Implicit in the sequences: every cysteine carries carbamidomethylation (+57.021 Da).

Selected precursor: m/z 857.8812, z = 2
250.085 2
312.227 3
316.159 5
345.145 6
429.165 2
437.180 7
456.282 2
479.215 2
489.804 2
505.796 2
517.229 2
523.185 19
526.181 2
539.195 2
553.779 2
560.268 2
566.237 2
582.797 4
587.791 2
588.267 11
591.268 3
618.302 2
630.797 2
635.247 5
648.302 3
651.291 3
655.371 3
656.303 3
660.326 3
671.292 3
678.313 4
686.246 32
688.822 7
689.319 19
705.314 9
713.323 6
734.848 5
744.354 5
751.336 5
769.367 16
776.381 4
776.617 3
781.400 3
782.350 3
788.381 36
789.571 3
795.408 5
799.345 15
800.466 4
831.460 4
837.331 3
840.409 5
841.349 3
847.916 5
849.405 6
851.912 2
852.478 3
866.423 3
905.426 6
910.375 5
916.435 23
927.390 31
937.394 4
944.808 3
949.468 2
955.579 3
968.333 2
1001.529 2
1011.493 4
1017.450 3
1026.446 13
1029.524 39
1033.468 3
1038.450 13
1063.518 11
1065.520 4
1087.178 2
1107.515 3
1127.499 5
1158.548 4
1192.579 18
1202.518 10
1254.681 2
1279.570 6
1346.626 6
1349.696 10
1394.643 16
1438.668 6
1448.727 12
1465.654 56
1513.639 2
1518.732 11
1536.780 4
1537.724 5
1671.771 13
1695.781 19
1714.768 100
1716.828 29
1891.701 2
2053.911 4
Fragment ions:
250.085,y2 +AC
523.185,y5 +SDA
686.246,y6 +Y
799.345,y7 +L
927.390,y8 +Q
1026.446,y9 +V
1127.499,y10 +T
517.229,b5
588.267,b6 +A
689.319,b7 +T
788.381,b8 +V
916.435,b9 +Q
1029.524,b10 +L
1192.579,b11 +Y
1394.643,b13 +SD
1465.654,b14 +A
910.375,y8-NH3
671.292,b7-H2O
1011.493,b10-H2O
587.791,b11-H2O^2
688.822,b13-H2O^2
1518.732,b15-H2O
560.268,a6
1001.529,a10
1714.768,p
479.215,internal LYSD
Proposed peptides:
1) KADDSATVQLYSDAAC | very high
Modified residues: only the fixed ones | Molecular formula: C70H111N19O29S | Monoisotopic mass: 1713.7516 Da | Precursor mass error: -2.2 ppm | Intensity explained: 56% | Source protein: Uncharacterized protein (AM587_10004340, A0A0W8CW84) | Protein's organism: Phytophthora nicotianae | Neutral mass: 1713.748 Da | Termini: one end was not made by the enzyme | Residues the ladder does not order: K1-S5, S12-D13, A15-C16

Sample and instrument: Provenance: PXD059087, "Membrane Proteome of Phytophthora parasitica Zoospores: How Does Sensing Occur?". Source species: Phytophthora nicotianae. Experimental condition: material: zoospore cell body membrane fraction; time: zoospore stage; medium: V8 liquid medium, then 2% water agar for 7 days, zoospores released in water; extract: membrane-enriched (Mem-PER), SDS-PAGE gel band in-gel tryptic digest. enzyme=trypsin. Tandem mass spectra were obtained on timsTOF Pro.